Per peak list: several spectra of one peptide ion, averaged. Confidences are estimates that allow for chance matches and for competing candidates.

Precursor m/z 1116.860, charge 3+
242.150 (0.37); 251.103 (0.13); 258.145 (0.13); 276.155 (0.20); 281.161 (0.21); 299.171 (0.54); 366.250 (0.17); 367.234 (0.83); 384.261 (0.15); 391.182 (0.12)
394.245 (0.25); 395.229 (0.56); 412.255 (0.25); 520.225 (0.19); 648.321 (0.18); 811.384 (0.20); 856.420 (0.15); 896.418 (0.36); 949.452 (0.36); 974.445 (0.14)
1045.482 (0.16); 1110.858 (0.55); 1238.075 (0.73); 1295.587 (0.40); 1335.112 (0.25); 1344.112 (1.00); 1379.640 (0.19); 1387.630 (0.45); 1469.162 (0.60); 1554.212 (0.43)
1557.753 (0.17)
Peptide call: QIGIYSPN(deam)GQQYTPQDREQVAYYKEDEK [0.99]
PTMs: deamidation on N8
Elemental formula: C147H218N38O52
Theoretical neutral mass: 3347.5582 Da
Share of listed intensity explained: 85%
Bond coverage: 16 of 27
Source protein: Pyruvate dehydrogenase E1 component (aceE, P0AFG8)
Residues: 535-562
Taxon: Escherichia coli
Peak assignments: b2 242.150, internal-YS 251.103, y2-H2O 258.145, y2 276.155, b3-H2O 281.161, b3 299.171, a4 384.261, y3 391.182, b4-H2O 394.245, b4-NH3 395.229, b4 412.255, y4 520.225, y5 648.321, y6 811.384, b8-H2O 856.420, y15++ 949.452, y7 974.445, y8 1045.482, p-H2O+++ 1110.858, y20++ 1238.075, y21++ 1295.587, y22-H2O++ 1335.112, y22++ 1344.112, y23++ 1387.630, y24++ 1469.162, y26++ 1554.212, y12 1557.753

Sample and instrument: The sample is from Escherichia coli. The technique used to fragment the peptides was HCD.